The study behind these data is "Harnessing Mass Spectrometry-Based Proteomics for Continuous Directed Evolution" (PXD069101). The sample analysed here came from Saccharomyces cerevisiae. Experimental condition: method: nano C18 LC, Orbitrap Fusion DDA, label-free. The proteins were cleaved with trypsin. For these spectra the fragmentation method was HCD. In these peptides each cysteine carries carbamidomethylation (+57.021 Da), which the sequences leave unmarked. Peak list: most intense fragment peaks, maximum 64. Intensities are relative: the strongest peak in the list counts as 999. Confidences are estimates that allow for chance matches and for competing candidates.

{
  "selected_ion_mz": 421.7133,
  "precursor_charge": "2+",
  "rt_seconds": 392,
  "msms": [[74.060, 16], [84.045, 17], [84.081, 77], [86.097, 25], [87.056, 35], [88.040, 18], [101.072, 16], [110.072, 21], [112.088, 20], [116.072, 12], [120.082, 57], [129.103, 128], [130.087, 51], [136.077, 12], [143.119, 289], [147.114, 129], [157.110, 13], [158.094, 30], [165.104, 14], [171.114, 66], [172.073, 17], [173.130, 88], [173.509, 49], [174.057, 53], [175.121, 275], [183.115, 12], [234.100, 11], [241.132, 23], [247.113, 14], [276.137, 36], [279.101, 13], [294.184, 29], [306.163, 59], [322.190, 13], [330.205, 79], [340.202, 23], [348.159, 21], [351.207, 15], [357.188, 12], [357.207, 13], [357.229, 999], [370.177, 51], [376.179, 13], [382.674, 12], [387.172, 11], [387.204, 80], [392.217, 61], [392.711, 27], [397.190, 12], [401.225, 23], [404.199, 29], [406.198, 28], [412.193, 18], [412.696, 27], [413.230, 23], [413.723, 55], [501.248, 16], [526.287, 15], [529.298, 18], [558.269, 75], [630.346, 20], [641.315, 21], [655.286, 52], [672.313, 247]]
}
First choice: AVNGNPDR
Confidence: 0.99
Molecular formula: C33H55N13O13
Monoisotopic mass: 841.4042 Da
Mass error: +9.3 ppm
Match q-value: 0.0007
Protein: Nicotinate phosphoribosyltransferase (NPT1, P39683)
Protein positions: 198-205
Residues whose order the peaks leave open: A1-V2, P6-D7
Peak identities:
mz,ion
143.119,a2
175.121,y1
672.313,y6
387.204,y3
558.269,y5
171.114,b2
655.286,y6-NH3
370.177,y3-NH3
87.056,imm(N)
158.094,y1-NH3
112.088,imm(R-NH3)
88.040,imm(D)
501.248,y4
157.110,y1-H2O